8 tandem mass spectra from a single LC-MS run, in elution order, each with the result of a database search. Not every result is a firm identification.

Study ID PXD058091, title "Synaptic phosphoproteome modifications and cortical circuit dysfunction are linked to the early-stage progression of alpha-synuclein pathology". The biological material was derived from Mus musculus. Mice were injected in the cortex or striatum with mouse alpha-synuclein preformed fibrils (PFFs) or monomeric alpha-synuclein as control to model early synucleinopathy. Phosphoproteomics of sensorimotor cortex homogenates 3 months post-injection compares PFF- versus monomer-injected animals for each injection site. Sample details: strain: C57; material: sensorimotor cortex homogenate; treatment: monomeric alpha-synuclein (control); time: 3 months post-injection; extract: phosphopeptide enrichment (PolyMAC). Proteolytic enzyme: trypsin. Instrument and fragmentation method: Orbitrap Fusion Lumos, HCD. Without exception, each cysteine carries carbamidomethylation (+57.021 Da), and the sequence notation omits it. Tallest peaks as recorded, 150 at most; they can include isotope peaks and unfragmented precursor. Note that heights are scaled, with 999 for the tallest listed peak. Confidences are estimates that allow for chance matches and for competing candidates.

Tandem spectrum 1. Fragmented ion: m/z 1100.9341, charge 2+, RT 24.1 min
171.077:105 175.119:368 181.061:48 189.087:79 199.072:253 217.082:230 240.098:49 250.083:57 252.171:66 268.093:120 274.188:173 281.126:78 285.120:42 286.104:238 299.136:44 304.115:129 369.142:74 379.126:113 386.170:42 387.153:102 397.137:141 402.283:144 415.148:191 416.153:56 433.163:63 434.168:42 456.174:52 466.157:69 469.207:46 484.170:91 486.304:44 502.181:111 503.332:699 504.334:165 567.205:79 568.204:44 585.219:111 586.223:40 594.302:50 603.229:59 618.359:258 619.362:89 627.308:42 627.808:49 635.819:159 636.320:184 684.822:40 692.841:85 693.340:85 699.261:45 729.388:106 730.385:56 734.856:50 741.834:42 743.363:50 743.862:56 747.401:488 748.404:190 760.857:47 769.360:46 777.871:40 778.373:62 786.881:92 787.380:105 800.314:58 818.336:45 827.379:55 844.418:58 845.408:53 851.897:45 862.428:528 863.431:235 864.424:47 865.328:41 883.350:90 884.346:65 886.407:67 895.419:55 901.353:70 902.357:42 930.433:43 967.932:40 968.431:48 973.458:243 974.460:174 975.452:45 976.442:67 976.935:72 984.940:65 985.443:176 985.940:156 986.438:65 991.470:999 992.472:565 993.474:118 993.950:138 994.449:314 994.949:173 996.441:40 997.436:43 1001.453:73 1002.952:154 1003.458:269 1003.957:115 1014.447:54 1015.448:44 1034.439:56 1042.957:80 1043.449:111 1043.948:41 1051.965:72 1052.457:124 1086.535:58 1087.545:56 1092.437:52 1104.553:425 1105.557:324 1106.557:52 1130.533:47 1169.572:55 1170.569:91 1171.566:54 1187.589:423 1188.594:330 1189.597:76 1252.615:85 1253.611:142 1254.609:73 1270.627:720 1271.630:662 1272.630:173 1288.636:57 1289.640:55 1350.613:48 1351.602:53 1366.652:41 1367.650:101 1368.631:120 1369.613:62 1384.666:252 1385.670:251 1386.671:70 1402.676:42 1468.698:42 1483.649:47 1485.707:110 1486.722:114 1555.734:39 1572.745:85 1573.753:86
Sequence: ESSEST(ph)NTT(ph)IEDEDTKVR, tentative, 50%; ESSES(ph)TNTT(ph)IEDEDTKVR, tentative, 45%
What each peak is, taking the likeliest candidate: y1 175.119, y2 274.188, y3 402.283, y4 503.332, y5 618.359, y6 747.401, y7 862.428, y8 991.470, y9 1104.553, b2 217.082, b3 304.115, y4-NH3 486.304, y6-H2O 729.388, y7-H2O 844.418, y7-NH3 845.408, y8-H2O 973.458, y9-H2O 1086.535, y10-H3PO4 1187.589, y10-H3PO4 2+ 594.302, y11-H3PO4 1288.636, y12-H3PO4 1402.676, y12-H2O 2+ 741.834, b2-H2O 199.072, b3-H2O 286.104, b4-H2O 415.148, b5-H2O 502.181, b6-H3PO4 603.229, a2 189.087, b4-H2O M+1 416.153, y4 M+1 504.334, y5 M+1 619.362, y6 M+1 748.404, y7 M+1 863.431, y8-H2O M+1 974.460, y8 M+1 992.472, y8 M+2 993.474, y9-H2O M+1 1087.545, y9 M+1 1105.557, y9 M+2 1106.557, y10-H3PO4 M+1 1188.594, y10-H3PO4 M+2 1189.597, y11-H3PO4 M+1 1289.640

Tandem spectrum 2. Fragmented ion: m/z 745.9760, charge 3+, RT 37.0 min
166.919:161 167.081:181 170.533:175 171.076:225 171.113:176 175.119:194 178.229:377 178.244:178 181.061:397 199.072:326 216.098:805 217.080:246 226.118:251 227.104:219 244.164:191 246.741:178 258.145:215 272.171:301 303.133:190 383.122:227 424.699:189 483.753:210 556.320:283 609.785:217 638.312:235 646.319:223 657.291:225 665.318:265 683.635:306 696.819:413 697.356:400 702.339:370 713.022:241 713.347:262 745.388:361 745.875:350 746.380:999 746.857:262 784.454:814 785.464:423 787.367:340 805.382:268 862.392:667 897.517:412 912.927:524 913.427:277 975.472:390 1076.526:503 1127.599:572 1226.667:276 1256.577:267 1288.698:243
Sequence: SQSES(ph)S(ph)DEVTELDLSHGKK, tentative, 55%; SQS(ph)ES(ph)SDEVTELDLSHGKK, doubtful, 20%; SQS(ph)ESS(ph)DEVTELDLSHGKK, doubtful, 10%
What each peak is, taking the likeliest candidate: y5 556.320, y8 897.517, y10 1127.599, y11 1226.667, b2 216.098, b3 303.133, b2-NH3 199.072

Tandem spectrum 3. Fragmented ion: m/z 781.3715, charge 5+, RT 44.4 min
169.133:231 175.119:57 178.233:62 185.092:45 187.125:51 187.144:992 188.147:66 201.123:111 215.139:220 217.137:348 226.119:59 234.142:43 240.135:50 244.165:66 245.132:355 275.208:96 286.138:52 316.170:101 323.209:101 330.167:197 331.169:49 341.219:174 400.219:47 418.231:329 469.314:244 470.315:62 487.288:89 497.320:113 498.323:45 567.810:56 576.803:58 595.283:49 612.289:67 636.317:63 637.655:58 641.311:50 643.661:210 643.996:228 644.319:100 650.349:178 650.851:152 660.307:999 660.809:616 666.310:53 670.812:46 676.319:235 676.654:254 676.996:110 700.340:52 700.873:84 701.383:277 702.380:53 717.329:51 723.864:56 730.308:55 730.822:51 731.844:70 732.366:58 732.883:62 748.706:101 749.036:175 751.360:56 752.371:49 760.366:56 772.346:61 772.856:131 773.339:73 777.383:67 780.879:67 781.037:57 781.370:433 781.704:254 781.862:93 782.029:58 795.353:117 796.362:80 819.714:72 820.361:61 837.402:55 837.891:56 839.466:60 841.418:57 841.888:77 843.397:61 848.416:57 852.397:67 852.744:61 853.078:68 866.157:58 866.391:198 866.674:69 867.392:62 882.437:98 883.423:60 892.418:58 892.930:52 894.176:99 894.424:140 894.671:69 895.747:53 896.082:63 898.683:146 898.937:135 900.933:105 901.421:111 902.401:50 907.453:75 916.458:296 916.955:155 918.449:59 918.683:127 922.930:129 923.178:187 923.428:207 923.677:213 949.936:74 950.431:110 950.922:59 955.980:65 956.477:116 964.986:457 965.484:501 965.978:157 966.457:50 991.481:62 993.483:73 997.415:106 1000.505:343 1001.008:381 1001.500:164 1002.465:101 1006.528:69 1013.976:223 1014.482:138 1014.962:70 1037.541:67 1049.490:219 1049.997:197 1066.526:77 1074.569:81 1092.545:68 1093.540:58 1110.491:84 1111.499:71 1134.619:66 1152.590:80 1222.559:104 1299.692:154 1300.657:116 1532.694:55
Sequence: TIDLGAAAHY(ph)TGDKASPDQNASTHTPQSSAKPSVPSSK, doubtful, 25%; TIDLGAAAHYTGDKAS(ph)PDQNASTHTPQSSAKPSVPSSK, doubtful, 10%; TIDLGAAAHYTGDKASPDQNAS(ph)THTPQSSAKPSVPSSK, doubtful, 10%; TIDLGAAAHYTGDKASPDQNAST(ph)HTPQSSAKPSVPSSK, doubtful, 5%
What each peak is, taking the likeliest candidate: y2 234.142, y4 418.231, y7 701.383, y13 1299.692, y13 2+ 650.349, y14 2+ 700.873, y19 2+ 955.980, y19 3+ 637.655, b2 215.139, b3 330.167, y4-H2O 400.219, b17-H2O 2+ 866.391, a2 187.144, precursor 5+ 781.370, internal DLG 286.138, a2 M+1 188.147, b3 M+1 331.169, y13 2+ M+1 650.851, y7 M+1 702.380, y19 2+ M+1 956.477

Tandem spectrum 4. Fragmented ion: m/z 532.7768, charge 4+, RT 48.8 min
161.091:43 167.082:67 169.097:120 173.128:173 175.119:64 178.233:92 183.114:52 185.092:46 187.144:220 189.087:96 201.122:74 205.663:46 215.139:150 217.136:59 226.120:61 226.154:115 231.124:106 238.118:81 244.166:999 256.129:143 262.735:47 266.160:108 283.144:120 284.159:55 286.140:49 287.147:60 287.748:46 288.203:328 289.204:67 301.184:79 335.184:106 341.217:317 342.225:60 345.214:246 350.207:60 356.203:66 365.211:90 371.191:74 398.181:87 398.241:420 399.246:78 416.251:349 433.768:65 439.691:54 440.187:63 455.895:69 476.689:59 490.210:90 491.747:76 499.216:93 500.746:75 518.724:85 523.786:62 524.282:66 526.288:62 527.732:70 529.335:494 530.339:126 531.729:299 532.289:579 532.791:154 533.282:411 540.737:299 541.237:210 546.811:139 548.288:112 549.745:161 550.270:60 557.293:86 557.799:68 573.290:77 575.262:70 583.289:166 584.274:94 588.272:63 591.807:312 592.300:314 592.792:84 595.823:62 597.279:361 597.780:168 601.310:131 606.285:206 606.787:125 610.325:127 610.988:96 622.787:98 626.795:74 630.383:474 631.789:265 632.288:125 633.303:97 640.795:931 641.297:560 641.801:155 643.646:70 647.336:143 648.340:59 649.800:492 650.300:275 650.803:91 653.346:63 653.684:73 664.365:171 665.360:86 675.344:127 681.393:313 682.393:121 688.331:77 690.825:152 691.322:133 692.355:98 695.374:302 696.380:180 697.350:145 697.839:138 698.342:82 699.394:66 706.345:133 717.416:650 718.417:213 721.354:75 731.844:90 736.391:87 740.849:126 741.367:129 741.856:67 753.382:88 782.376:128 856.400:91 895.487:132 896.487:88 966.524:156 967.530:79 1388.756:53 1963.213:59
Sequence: KHS(ph)PQHTTTLSLSTLATPK, fairly confident, 95%
What each peak is: y2 244.166, y3 345.214, y4 416.251, y5 529.335, y6 630.383, y7 717.416, b2 266.160, b8 2+ 499.216, b9 2+ 549.745, b10 2+ 606.285, b11 2+ 649.800, b12 2+ 706.345, y2-H2O 226.154, y4-H2O 398.241, y7-H2O 2+ 350.207, b3-H3PO4 335.184, b6-H3PO4 697.350, b7-H2O 2+ 439.691, b8-H2O 2+ 490.210, b9-H2O 2+ 540.737, b10-H3PO4 2+ 557.293, b10-H2O 2+ 597.279, b11-H2O 2+ 640.795, b13-H2O 2+ 740.849, internal ST-CO 161.091, internal LS-CO 173.128, internal LS-H2O 183.114, internal TL-CO 187.144, internal ST 189.087, internal LS 201.122, internal TL 215.139, internal PQ 226.120, y4-H2O M+1 399.246, y5 M+1 530.339, b9-H2O 2+ M+1 541.237, b10-H3PO4 2+ M+1 557.799, b10-H2O 2+ M+1 597.780, b10 2+ M+1 606.787, b11-H2O 2+ M+1 641.297, b11-H2O 2+ M+2 641.801, b11 2+ M+1 650.300, b11 2+ M+2 650.803, y7 M+1 718.417

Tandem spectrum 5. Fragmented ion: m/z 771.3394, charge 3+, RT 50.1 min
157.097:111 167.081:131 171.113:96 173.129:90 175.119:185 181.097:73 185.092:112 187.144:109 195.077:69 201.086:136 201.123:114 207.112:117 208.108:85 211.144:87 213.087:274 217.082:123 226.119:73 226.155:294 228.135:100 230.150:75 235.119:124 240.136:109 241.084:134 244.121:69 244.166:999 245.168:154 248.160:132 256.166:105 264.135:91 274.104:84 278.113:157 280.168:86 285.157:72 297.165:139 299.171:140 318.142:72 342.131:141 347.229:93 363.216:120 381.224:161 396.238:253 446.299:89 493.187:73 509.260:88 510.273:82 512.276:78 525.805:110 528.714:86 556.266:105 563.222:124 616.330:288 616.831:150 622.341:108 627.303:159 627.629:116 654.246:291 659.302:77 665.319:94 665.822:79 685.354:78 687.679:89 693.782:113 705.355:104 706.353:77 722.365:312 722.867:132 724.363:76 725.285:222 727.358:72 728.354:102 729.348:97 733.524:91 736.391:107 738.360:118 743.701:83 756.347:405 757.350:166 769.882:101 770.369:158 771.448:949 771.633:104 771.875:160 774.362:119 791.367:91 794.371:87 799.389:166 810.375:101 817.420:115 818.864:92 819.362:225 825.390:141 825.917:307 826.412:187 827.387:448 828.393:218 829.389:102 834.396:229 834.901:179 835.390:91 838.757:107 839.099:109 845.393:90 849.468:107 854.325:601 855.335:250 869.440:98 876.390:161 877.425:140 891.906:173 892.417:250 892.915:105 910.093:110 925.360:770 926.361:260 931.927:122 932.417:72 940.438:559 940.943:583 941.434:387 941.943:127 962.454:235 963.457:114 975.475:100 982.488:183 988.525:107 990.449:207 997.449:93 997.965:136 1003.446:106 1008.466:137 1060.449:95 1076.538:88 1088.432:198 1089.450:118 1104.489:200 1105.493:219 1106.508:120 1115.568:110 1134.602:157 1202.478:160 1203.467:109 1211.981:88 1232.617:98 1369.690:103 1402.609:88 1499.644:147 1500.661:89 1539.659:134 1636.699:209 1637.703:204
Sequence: LGGAVEDSSS(ph)PPSTLNLS(ph)GAHR, leaning, 70%; LGGAVEDSS(ph)SPPSTLNLS(ph)GAHR, doubtful, 15%; LGGAVEDS(ph)SSPPSTLNLS(ph)GAHR, doubtful, 5%
What each peak is, taking the likeliest candidate: y1 175.119, y12 2+ 665.319, b2 171.113, b3 228.135, b4 299.171, b8 729.348, y5-H3PO4 509.260, y6-H3PO4 622.341, y7-H3PO4 736.391, y8-H3PO4 849.468, y11-H3PO4 1134.602, y12-H3PO4 2+ 616.330, b21-H2O 2+ 1060.449, y12-H3PO4 2+ M+1 616.831, y12 2+ M+1 665.822

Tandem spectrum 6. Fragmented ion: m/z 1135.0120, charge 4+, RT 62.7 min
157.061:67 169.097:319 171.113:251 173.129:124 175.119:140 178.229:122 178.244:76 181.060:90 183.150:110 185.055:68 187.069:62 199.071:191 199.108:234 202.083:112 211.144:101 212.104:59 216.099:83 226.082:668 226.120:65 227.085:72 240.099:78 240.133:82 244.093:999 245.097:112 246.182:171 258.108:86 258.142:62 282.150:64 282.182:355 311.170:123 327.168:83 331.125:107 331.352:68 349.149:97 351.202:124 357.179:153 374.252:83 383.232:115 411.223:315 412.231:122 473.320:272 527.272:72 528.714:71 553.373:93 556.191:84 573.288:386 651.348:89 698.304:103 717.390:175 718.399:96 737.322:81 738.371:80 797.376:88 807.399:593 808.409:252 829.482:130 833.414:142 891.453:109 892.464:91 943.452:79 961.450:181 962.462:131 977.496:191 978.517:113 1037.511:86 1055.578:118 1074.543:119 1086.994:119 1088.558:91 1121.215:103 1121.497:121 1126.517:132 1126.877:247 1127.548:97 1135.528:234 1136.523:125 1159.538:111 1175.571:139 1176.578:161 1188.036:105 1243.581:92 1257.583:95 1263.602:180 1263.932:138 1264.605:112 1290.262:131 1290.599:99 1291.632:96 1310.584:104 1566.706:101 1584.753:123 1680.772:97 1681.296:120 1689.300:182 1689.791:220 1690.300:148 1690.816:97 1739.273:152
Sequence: ENIPT(ph)PALEPQTT(ph)VIHNPDGNKESTESSNTTIEDEDVKAR, doubtful, 5%; ENIPT(ph)PALEPQT(ph)TVIHNPDGNKESTESSNTTIEDEDVKAR, doubtful, 5%; ENIPT(ph)PALEPQTTVIHNPDGNKES(ph)TESSNTTIEDEDVKAR, doubtful, 5%; ENIPT(ph)PALEPQTTVIHNPDGNKESTES(ph)SNTTIEDEDVKAR, doubtful, 5%
What each peak is, taking the likeliest candidate: y1 175.119, y3 374.252, y4 473.320, y6 717.390, y9 1074.543, b2 244.093, b3 357.179, b30 3+ 1121.497, y8-H2O 943.452, b2-H2O 226.082, a2 216.099, internal PAL 282.182, internal PQT 327.168, internal PALE 411.223, b2-H2O M+1 227.085, b2 M+1 245.097, y6 M+1 718.399

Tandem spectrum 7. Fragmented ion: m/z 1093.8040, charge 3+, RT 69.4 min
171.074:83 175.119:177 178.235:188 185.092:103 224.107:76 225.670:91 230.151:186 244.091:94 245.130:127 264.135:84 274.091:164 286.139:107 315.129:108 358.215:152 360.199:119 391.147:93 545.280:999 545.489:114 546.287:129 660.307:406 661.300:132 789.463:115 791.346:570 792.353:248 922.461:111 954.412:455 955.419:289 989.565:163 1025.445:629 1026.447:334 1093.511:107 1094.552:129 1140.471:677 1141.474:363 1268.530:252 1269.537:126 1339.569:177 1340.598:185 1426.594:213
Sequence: TTTKPFISITAQS(ph)S(ph)TESAQDAYMDGQGQR, doubtful, 25%; TTTKPFISIT(ph)AQS(ph)STESAQDAYMDGQGQR, doubtful, 15%; TTTKPFISIT(ph)AQSS(ph)TESAQDAYMDGQGQR, doubtful, 10%; TTTKPFISITAQS(ph)ST(ph)ESAQDAYMDGQGQR, doubtful, 10%
What each peak is, taking the likeliest candidate: y1 175.119, y3 360.199, y5 545.280, y6 660.307, y7 791.346, y8 954.412, y9 1025.445, y10 1140.471, y11 1268.530, y12 1339.569, y13 1426.594, b9 989.565, b2-H2O 185.092, b3-H2O 286.139, internal TK 230.151, internal QD 244.091, internal PF 245.130, internal AQD 315.129, internal PFI 358.215, y5 M+1 546.287, y7 M+1 792.353, y8 M+1 955.419, y9 M+1 1026.447, y10 M+1 1141.474, y11 M+1 1269.537

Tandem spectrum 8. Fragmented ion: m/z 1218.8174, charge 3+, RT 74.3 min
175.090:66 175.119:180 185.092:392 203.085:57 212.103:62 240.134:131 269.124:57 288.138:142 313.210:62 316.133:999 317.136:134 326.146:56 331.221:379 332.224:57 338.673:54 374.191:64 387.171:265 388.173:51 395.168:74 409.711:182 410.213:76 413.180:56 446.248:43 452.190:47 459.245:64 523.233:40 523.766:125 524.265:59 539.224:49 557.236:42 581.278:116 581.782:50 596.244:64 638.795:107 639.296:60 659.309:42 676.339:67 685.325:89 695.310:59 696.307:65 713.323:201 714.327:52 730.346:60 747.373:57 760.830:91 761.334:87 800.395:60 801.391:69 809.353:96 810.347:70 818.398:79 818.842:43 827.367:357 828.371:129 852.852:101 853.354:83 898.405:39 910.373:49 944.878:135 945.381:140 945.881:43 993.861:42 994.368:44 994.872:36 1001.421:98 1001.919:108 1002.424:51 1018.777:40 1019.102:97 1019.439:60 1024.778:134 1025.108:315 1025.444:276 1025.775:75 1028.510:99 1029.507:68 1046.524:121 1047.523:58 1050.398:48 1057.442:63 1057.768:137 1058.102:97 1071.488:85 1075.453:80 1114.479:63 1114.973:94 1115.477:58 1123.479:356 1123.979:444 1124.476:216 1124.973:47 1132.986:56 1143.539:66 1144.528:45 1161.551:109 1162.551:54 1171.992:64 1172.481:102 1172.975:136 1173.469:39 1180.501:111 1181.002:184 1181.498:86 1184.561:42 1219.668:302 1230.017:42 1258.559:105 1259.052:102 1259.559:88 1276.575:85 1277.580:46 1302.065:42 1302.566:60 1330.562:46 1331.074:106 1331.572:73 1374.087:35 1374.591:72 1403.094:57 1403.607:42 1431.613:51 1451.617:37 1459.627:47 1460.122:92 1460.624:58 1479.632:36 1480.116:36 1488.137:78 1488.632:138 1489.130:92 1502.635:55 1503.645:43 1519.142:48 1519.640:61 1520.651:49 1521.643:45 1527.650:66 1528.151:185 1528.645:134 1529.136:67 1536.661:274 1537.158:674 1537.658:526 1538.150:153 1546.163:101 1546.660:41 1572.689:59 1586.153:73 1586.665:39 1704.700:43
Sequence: (ac)-AAMAPGGGGSGSGVNPFLS(ph)DS(ph)DEDDDEVAATEDRR, confident, 98%
What each peak is: y1 175.119, y2 331.221, y3 446.248, y5 676.339, y5 2+ 338.673, y6 747.373, y6 2+ 374.191, y7 2+ 409.711, y8 2+ 459.245, y9 1046.524, y9 2+ 523.766, y10 1161.551, y10 2+ 581.278, y11 1276.575, y11 2+ 638.795, y12 2+ 696.307, y13 2+ 760.830, b2 185.092, b3 316.133, b4 387.171, y2-H2O 313.210, y5-NH3 659.309, y6-NH3 730.346, y7-H2O 800.395, y7-NH3 801.391, y9-H2O 1028.510, y10-H2O 1143.539, y10-NH3 1144.528, y11-H2O 1258.559, y12-NH3 1374.591, y13-H2O 1502.635, y15-H3PO4 1704.700, y15-H3PO4 2+ 852.852, y16-H3PO4 2+ 910.373, y17-H3PO4 2+ 993.861, y18-H3PO4 2+ 1050.398, b6-H2O 523.233, a3 288.138, internal AM-CO 175.090, internal AM 203.085, internal NP 212.103, internal PGGG 269.124, internal PGGGG 326.146, internal PGGGGS 413.180, b3 M+1 317.136, y2 M+1 332.224, b4 M+1 388.173, y7 2+ M+1 410.213, y9 2+ M+1 524.265, y10 2+ M+1 581.782, y11 2+ M+1 639.296, y13 2+ M+1 761.334, y15-H3PO4 2+ M+1 853.354, y17-H3PO4 2+ M+1 994.368, y17-H3PO4 2+ M+2 994.872, y9-H2O M+1 1029.507, y9 M+1 1047.523, y10 M+1 1162.551, y11-H2O M+1 1259.559, y11 M+1 1277.580, y13-H2O M+1 1503.645